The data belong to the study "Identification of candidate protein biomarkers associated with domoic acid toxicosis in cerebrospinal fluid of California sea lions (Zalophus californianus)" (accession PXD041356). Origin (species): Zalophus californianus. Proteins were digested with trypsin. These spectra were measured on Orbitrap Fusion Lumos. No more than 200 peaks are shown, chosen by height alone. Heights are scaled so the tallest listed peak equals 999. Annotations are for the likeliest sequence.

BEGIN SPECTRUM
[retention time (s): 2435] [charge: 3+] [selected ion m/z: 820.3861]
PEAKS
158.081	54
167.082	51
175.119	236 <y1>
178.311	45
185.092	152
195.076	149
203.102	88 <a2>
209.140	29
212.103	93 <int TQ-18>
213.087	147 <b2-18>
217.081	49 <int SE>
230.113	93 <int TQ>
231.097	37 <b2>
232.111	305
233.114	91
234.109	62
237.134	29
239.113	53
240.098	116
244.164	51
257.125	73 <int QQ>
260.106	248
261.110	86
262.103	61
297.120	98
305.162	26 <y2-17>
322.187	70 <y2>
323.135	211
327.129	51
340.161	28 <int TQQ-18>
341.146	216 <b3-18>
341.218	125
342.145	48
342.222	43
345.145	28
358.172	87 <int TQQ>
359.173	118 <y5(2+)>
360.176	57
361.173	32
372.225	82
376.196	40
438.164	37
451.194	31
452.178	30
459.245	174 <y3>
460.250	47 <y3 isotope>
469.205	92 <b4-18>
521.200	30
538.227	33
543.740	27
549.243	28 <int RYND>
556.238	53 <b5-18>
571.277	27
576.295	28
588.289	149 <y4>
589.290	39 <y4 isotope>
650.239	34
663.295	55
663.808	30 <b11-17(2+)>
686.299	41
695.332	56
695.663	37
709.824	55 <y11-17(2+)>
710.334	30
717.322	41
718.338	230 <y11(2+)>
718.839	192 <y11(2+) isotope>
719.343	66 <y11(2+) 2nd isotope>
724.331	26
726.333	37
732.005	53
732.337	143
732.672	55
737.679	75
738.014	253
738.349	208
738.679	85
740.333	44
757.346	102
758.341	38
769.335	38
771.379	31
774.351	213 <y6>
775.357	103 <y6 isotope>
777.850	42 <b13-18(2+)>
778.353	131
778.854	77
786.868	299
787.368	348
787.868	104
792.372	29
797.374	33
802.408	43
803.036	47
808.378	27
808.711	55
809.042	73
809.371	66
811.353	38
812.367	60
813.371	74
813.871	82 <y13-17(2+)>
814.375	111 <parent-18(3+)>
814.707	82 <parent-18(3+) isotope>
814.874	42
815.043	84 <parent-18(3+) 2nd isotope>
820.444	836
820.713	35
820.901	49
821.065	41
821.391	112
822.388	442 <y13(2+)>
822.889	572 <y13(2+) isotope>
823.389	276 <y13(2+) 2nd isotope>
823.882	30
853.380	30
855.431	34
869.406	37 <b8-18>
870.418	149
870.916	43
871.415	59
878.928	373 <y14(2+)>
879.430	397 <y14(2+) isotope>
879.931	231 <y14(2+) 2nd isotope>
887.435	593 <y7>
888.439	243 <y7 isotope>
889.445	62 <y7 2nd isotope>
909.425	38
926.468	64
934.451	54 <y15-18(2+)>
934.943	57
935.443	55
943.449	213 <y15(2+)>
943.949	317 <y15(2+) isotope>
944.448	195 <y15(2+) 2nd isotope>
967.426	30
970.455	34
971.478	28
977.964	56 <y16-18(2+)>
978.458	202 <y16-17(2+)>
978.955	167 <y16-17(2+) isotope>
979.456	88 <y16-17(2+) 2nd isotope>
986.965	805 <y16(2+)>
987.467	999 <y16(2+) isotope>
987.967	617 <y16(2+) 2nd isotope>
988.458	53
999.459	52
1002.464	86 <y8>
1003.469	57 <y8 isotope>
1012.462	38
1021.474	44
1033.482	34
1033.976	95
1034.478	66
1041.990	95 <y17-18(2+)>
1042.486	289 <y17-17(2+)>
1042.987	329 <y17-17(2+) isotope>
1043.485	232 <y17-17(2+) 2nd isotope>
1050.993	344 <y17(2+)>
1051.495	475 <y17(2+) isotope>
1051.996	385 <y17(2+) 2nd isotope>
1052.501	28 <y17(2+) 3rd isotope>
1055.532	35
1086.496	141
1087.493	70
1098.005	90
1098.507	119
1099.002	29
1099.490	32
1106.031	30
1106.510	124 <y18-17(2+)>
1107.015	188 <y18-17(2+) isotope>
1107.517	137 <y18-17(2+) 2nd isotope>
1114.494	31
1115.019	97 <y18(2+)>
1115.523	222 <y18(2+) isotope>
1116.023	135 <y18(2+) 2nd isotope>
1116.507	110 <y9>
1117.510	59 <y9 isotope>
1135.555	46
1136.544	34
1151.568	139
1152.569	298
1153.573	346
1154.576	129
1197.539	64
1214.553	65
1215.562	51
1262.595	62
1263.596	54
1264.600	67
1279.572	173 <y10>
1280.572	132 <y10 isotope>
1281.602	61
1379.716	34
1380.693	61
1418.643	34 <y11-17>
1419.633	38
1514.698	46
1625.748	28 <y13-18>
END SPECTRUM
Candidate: ETQQSEIAHRYNDLGEEHFR, probability 99%
Mods: none
Molecular formula: C104H155N33O37
Monoisotopic mass: 2458.1262 Da
Cleavages seen: 17 of 19